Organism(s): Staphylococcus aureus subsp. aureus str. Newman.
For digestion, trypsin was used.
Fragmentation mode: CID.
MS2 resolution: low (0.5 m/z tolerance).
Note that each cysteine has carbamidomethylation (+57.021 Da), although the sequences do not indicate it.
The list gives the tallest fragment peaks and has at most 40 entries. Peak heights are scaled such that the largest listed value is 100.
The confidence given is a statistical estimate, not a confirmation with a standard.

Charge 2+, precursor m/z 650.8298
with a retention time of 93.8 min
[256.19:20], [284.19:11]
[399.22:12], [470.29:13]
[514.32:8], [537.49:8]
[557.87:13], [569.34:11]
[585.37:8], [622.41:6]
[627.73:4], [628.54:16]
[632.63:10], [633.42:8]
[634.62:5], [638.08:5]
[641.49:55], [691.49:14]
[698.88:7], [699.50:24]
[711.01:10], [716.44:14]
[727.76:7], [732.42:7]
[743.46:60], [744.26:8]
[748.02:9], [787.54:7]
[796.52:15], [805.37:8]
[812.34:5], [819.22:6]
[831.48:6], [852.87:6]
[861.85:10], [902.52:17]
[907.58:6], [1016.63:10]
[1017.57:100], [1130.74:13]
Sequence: LGLDDEINFEK(+8.01)
Conf.: very strong
Modified residues: a heavy SILAC label on K11 | Formula: C51[13C]6H89N11[15N]2O21 | Calculated monoisotopic mass: 1299.6438 Da | Precursor mass error: +1.0 ppm | Explained intensity: 34% | Bond coverage: 4 of 10 | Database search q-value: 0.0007 | From protein: DUS-like FMN-binding domain-containing protein (CV021_04255, A0A7Z1N594) | Protein positions: 54-64 | Protein's organism: Staphylococcus aureus
Annotated peaks:
1017.57: y8+
256.19: a3+
902.52: y7+
1130.74: y9+
399.22: b4+
284.19: y2+ or b3+
585.37: y10-H2O++
514.32: b5+
787.54: y6+